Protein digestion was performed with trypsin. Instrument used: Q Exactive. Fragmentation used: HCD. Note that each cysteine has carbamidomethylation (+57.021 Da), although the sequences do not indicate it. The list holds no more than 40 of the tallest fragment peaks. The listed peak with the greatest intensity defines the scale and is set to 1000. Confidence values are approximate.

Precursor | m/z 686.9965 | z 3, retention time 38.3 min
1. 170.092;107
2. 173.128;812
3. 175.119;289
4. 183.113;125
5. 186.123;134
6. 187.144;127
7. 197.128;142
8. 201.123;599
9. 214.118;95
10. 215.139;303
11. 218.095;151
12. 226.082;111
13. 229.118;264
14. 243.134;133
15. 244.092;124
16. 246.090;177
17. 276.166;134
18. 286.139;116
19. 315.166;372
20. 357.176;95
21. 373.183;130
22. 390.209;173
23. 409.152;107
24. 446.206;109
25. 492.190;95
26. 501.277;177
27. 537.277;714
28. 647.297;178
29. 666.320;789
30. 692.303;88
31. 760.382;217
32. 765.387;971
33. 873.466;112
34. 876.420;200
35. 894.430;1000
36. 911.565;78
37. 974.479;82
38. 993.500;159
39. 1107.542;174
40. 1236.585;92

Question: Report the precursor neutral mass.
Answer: From (m/z − 1.00728) × 3 we get 2057.968 Da.

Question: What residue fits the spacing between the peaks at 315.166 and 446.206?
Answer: The distance between the peaks is 131.040, which fits the residue mass of methionine (M), 131.040.

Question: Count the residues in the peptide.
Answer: Number of residues: 17.

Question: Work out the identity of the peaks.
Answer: 175.119 = y1+, 276.166 = y2+, 390.209 = y3+, 537.277 = y4+, 666.320 = y5+, 765.387 = y6+, 894.430 = y7+, 993.500 = y8+, 1107.542 = y9+, 1236.585 = y10+, 201.123 = b2+, 315.166 = b3+, 446.206 = b4+, 373.183 = y3-NH3+, 876.420 = y7-H2O+, 183.113 = b2-H2O+, 692.303 = b6-H2O+, 173.128 = a2+, 186.123 = internal VN-CO, 187.144 = internal TL-CO, 197.128 = internal TL-H2O, 214.118 = internal VN, 215.139 = internal TL, 218.095 = internal NM-CO, 226.082 = internal EN-H2O, 229.118 = internal VE, 243.134 = internal LE, 244.092 = internal EN, 246.090 = internal NM, 357.176 = internal LEN, 409.152 = internal NMY

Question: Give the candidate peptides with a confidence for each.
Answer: TVNMYTLENVEVEFNTR (very strong, 99%)

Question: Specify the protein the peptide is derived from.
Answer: Chorismate synthase (aroC, A3DDD8, Acetivibrio thermocellus), residues 333 to 349.

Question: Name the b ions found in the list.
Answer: b2, b3 and b4.

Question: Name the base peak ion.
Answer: m/z 894.430 is due to y7+, that is, the last 7 residues (EVEFNTR), charge 1+.

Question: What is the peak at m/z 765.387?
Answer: m/z 765.387 is labelled y6+, which refers to the last 6 residues (VEFNTR), charge 1+.